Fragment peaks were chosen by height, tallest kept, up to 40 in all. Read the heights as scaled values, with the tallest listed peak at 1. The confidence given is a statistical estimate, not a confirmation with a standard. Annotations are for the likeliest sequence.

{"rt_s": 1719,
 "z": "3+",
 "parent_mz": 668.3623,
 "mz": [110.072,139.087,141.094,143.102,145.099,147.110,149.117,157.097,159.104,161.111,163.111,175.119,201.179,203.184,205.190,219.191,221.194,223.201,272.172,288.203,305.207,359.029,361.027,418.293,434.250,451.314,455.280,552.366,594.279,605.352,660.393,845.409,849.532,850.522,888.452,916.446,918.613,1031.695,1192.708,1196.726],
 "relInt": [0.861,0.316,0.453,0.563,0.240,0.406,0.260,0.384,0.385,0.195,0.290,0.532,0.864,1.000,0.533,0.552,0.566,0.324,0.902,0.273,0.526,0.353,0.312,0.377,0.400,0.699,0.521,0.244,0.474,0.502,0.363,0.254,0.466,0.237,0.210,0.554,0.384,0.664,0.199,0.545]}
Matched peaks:
m/z 451.314: y1 +K[iTRAQ8plex]
m/z 552.366: y2 +T
m/z 849.532: y5 +PSL
m/z 434.250: b1 +[iTRAQ8plex]-E
m/z 594.279: b2 +C[Carbamidomethyl]
m/z 845.409: b5 +PPG
m/z 916.446: b6 +A
m/z 888.452: a6
m/z 110.072: immonium H
Peptide call: [iTRAQ8plex]-EC[Carbamidomethyl]PPGAHTPSLTK[iTRAQ8plex]
Probability: 0.99
Also possible: none in contention
Modified residues: an iTRAQ 8-plex tag on the N-terminus, carbamidomethylation on C2 and an iTRAQ 8-plex tag on K13
Elemental formula: C73[13C]14H143N23[15N]2O26S
Calculated monoisotopic mass: 2002.0767 Da
Mass error: -5.8 ppm
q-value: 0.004
Observed mass: 2002.065 Da

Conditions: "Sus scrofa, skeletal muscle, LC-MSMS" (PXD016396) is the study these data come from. The sample comes from Sus scrofa domesticus. Conditions of this sample: run type: fraction series; strain: Duroc x Landrace x Large White crossbred; material: longissimus dorsi skeletal muscle; multiplexed diets: control (1.31% lysine), lysine deficiency (0.83% lysine), lysine rescue, pooled reference; fraction: 12. Digestion was done with trypsin. How were the spectra acquired? On Orbitrap Fusion, using HCD.